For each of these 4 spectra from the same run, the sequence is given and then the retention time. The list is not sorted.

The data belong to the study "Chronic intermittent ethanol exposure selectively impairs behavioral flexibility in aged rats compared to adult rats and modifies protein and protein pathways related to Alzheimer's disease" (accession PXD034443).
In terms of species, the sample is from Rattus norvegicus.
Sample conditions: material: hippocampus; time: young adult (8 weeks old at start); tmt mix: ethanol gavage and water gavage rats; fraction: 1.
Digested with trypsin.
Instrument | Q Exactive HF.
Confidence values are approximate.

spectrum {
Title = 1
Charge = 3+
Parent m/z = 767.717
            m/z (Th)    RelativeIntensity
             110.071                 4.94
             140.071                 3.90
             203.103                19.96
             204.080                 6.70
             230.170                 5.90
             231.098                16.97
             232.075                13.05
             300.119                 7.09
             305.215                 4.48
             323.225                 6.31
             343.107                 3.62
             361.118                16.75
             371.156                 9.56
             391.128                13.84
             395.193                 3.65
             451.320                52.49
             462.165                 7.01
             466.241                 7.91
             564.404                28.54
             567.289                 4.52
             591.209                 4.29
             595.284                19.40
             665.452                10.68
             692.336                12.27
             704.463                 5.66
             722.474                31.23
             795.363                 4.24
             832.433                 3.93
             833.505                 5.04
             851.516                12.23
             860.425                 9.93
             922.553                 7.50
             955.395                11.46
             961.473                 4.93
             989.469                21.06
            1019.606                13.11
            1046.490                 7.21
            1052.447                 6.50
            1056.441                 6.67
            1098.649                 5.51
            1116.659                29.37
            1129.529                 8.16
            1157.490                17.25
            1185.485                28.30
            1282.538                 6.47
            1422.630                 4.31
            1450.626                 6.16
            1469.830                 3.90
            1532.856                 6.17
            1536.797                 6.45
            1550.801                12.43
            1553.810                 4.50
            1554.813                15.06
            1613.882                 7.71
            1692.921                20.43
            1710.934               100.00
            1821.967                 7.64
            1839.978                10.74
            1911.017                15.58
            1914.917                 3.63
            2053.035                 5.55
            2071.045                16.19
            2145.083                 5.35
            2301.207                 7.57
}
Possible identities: {"TEC(cam)AEPPRDEPPAEGTLK(tmtpro)": 0.99}
Peak labels: 203.103: a2; 204.080: int(C(cam)A-CO); 231.098: b2; 232.075: int(C(cam)A); 305.215: intact tag; 343.107: int(EC(cam)A-H2O); 361.118: int(EC(cam)A); 391.128: b3; 395.193: int(AEPP); 451.320: y1; 462.165: b4; 466.241: int(PPRD); 564.404: y2; 591.209: b5; 595.284: int(PPRDE); 665.452: y3; 692.336: int(PPRDEP); 704.463: y4-H2O; 722.474: y4; 833.505: y5-H2O; 851.516: y5; 922.553: y6; 1019.606: y7; 1056.441: b9; 1098.649: y8-H2O; 1116.659: y8; 1157.490: a10; 1185.485: b10; 1282.538: b11; 1422.630: a13; 1450.626: b13; 1613.882: y12; 1692.921: y13-H2O; 1710.934: y13; 1821.967: y14-H2O; 1839.978: y14; 1911.017: y15; 2053.035: y16-H2O; 2071.045: y16
Retention time: 42.7 min

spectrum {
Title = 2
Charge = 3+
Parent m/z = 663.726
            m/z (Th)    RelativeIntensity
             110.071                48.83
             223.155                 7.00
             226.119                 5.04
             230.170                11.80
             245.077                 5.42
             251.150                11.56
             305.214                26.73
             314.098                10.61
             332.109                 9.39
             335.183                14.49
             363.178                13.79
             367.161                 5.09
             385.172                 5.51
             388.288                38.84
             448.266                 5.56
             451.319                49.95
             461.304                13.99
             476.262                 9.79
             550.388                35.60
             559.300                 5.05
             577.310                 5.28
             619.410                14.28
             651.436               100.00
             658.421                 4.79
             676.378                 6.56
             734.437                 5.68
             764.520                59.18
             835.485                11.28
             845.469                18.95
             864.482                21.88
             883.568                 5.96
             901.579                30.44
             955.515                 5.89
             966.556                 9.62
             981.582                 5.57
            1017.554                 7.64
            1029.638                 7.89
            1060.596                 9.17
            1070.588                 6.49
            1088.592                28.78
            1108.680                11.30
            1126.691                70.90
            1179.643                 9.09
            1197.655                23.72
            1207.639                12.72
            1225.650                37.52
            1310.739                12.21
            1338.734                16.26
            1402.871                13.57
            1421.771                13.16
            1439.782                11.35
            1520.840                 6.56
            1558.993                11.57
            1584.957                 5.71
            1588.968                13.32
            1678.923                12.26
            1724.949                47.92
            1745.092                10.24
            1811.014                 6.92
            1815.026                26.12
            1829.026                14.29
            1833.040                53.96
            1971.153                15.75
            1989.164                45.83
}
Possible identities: {"EDSVK(tmtpro)PGAHLTVK(tmtpro)": 0.99}
Peak labels: 110.071: H immonium; 223.155: int(HL-CO); 226.119: int(PGA); 245.077: b2; 251.150: int(HL); 305.214: intact tag; 314.098: b3-H2O; 332.109: b3; 363.178: int(PGAH); 451.319: y1; 476.262: int(PGAHL); 550.388: y2; 577.310: int(PGAHLT); 619.410: int(SVK(tmtpro)); 651.436: y3; 658.421: int(K(tmtpro)PGA); 734.437: int(DSVK(tmtpro)); 764.520: y4; 845.469: b5-H2O; 883.568: y5-H2O; 901.579: y5; 1017.554: b7; 1029.638: y7; 1060.596: a8; 1070.588: b8-H2O; 1088.592: b8; 1108.680: y8-H2O; 1126.691: y8; 1197.655: a9; 1207.639: b9-H2O; 1225.650: b9; 1310.739: a10; 1338.734: b10; 1421.771: b11-H2O; 1439.782: b11; 1520.840: b12-H2O; 1558.993: y9; 1745.092: y11; 1989.164: precursor
Retention time: 44.4 min

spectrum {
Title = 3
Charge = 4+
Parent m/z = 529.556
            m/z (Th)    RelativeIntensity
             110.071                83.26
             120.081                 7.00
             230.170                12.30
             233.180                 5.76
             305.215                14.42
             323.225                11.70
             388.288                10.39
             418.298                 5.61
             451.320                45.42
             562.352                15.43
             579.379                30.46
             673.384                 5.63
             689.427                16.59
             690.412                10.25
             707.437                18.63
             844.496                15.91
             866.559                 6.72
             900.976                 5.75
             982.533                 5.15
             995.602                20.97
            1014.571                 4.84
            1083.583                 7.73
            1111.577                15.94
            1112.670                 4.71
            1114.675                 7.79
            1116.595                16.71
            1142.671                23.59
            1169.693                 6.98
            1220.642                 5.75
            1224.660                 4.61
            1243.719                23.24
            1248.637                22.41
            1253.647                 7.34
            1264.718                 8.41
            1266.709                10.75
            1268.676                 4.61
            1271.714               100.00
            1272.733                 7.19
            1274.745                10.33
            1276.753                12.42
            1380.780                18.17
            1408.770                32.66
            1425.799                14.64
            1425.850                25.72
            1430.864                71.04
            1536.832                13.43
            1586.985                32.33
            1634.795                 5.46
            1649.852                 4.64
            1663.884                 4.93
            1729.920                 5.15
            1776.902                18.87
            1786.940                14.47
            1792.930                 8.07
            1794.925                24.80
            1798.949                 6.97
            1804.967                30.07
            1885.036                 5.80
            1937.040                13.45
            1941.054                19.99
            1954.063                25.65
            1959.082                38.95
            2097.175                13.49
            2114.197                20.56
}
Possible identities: {"(tmtpro)-K(tmtpro)EEFEHQQK(tmtpro)": 0.99}
Peak labels: 110.071: H immonium; 120.081: F immonium; 305.215: intact tag; 451.320: y1; 562.352: y2-NH3; 579.379: y2; 689.427: y3-H2O; 690.412: y3-NH3; 707.437: y3; 844.496: y4; 866.559: b2; 995.602: b3; 1114.675: a4; 1142.671: b4; 1243.719: a5; 1271.714: b5; 1380.780: a6; 1408.770: b6; 1536.832: b7
Retention time: 37.6 min

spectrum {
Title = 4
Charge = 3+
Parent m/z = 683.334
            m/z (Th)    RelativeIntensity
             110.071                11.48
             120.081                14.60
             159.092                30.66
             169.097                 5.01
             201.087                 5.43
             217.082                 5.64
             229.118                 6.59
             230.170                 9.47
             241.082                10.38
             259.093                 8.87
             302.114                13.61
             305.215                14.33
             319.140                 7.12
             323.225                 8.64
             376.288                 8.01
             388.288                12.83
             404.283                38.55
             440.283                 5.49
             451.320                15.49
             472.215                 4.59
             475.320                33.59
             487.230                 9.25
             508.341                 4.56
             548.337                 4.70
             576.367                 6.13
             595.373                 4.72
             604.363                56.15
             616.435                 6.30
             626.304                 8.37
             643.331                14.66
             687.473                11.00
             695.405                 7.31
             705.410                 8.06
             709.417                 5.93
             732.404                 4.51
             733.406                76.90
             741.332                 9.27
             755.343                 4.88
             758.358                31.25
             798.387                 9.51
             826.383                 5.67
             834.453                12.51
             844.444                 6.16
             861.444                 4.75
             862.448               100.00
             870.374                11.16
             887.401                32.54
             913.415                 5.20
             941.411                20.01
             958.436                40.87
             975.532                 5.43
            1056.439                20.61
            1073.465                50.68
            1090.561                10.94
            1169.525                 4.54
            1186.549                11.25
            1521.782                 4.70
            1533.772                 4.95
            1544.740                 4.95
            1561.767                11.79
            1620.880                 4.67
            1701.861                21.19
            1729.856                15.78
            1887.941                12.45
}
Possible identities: {"(tmtpro)-VAEEELDAEDRPAWN": 0.99}
Peak labels: 159.092: W immonium; 169.097: int(PA); 201.087: int(AE); 229.118: int(LD); 241.082: int(EE-H2O); 259.093: int(EE); 302.114: y2-NH3; 305.215: intact tag; 319.140: y2; 376.288: a1; 404.283: b1; 472.215: int(AEDR); 475.320: b2; 487.230: y4; 576.367: a3; 604.363: b3; 626.304: y5-NH3; 643.331: y5; 705.410: a4; 733.406: b4; 741.332: y6-NH3; 758.358: y6; 834.453: a5; 844.444: b5-H2O; 862.448: b5; 870.374: y7-NH3; 887.401: y7; 941.411: y8-NH3; 958.436: y8; 975.532: b6; 1056.439: y9-NH3; 1073.465: y9; 1090.561: b7; 1169.525: y10-NH3; 1186.549: y10; 1533.772: a11; 1544.740: b11-NH3; 1561.767: b11; 1701.861: a13; 1729.856: b13
Retention time: 74.2 min